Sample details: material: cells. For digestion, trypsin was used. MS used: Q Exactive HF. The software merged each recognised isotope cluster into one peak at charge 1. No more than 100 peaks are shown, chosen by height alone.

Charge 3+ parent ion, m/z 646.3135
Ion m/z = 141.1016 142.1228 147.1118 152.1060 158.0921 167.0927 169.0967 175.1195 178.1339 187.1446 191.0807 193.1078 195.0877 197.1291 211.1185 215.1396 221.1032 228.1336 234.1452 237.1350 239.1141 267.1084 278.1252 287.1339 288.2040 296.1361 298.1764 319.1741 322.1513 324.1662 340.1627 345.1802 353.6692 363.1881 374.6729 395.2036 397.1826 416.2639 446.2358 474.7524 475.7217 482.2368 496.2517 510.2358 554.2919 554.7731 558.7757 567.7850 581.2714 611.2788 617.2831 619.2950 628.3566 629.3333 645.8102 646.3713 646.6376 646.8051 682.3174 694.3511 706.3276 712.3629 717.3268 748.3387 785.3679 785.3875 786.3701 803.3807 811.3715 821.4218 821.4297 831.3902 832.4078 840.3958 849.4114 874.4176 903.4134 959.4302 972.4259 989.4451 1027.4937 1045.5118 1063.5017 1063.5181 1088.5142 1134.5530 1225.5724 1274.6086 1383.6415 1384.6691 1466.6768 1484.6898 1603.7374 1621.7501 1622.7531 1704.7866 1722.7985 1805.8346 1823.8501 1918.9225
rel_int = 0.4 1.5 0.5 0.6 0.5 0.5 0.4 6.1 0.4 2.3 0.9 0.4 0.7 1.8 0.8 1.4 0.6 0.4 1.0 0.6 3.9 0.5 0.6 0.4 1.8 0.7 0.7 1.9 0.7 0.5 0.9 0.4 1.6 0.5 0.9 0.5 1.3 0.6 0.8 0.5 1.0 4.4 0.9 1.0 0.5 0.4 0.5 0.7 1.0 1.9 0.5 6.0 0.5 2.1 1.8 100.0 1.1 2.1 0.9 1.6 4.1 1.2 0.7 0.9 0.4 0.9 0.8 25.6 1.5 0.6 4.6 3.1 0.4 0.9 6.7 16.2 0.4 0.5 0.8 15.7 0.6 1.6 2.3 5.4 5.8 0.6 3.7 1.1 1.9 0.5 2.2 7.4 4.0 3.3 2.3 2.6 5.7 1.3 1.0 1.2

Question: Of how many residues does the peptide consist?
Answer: Number of residues: 18.

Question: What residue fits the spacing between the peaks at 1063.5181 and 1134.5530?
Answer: For a gap of 71.0349, the match is alanine (A), with residue mass 71.0371.

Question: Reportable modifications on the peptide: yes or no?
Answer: The answer is no.

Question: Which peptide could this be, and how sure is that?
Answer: LTTHTGTHVDAPSHYGSR 99%

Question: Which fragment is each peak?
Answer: 141.1016 is int. AP-CO, 158.0921 is y1-NH3, 169.0967 is int. AP, 175.1195 is y1, 187.1446 is a2, 197.1291 is b2-H2O, 211.1185 is int. TH-CO, 215.1396 is b2, 221.1032 is int. TH-H2O, 237.1350 is int. HV, 239.1141 is int. TH, 278.1252 is int. HTG-H2O, 296.1361 is int. HTG, 298.1764 is b3-H2O, 319.1741 is y3, 322.1513 is int. PSH, 340.1627 is int. TTH, 353.6692 is y6++, 395.2036 is int. GTHV, 397.1826 is int. THTG, 474.7524 is b9++, 482.2368 is y4, 554.2919 is b5, 558.7757 is b11-H2O++, 567.7850 is b11++, 619.2950 is y5, 694.3511 is b7-H2O, 706.3276 is y6, 712.3629 is b7, 785.3679 is y7-H2O, 803.3807 is y7, 811.3715 is y15++, 874.4176 is y8, 903.4134 is y17-H2O++, 972.4259 is y9-NH3, 989.4451 is y9, 1045.5118 is b10-H2O, 1063.5181 is b10, 1088.5142 is y10, 1134.5530 is b11, 1225.5724 is y11, 1383.6415 is y13, 1466.6768 is y14-H2O, 1484.6898 is y14, 1603.7374 is y15-H2O, 1621.7501 is y15, 1622.7531 is y15 isotope, 1704.7866 is y16-H2O, 1722.7985 is y16, 1805.8346 is y17-H2O, 1823.8501 is y17

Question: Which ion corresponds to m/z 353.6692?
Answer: m/z 353.6692 represents y6++, namely the last 6 residues (SHYGSR), charge 2+.

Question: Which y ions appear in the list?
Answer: y1, y3, y4, y5, y6, y7, y8, y9, y10, y11, y13, y14, y15, y16 and y17.

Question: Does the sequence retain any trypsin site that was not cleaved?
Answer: Zero missed sites.

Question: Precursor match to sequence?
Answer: The calculated m/z comes out at 646.3135, for an error of 0.0 ppm.